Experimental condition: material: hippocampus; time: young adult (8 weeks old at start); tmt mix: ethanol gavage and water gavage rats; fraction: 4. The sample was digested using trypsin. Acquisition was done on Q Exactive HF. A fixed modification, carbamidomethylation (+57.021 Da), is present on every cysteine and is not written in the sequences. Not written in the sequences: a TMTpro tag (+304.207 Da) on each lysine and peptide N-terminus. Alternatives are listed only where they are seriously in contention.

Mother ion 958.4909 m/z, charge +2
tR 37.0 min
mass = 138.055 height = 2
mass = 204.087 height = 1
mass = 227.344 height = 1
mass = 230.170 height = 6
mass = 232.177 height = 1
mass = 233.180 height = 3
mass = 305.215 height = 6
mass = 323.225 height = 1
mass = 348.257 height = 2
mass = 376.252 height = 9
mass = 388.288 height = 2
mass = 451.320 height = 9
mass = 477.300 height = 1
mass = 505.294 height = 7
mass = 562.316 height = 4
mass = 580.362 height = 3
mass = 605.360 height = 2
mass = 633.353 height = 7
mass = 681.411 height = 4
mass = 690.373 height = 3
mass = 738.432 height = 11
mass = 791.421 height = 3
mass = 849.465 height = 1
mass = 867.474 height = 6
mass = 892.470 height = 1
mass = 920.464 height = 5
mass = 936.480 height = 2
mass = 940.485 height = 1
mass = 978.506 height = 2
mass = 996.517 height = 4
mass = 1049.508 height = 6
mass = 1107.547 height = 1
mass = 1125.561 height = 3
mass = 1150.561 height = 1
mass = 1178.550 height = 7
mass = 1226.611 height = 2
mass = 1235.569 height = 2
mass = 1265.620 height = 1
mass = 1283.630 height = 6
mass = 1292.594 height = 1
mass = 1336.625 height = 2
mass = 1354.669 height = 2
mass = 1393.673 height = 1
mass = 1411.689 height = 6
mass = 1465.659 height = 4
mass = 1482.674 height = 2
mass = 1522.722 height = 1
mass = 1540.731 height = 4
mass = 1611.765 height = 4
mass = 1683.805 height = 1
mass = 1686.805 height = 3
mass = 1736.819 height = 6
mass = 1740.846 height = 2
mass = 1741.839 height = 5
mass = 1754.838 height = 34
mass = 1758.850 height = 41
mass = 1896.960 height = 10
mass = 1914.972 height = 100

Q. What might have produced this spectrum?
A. AEGAGTEEEGTQ(+0.98)K [near certain]

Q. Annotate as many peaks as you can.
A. [(305.215, "tag ion"), (348.257, "a1"), (376.252, "b1"), (451.320, "y1"), (477.300, "a2"), (505.294, "b2"), (562.316, "b3"), (580.362, "y2"), (605.360, "a4"), (633.353, "b4"), (681.411, "y3"), (690.373, "b5"), (738.432, "y4"), (791.421, "b6"), (849.465, "y5-18"), (867.474, "y5"), (892.470, "a7"), (920.464, "b7"), (978.506, "y6-18"), (996.517, "y6"), (1049.508, "b8"), (1107.547, "y7-18"), (1125.561, "y7"), (1150.561, "a9"), (1178.550, "b9"), (1226.611, "y8"), (1235.569, "b10"), (1265.620, "y9-18"), (1283.630, "y9"), (1336.625, "b11"), (1354.669, "y10"), (1393.673, "y11-18"), (1411.689, "y11"), (1465.659, "b12"), (1522.722, "y12-18"), (1540.731, "y12")]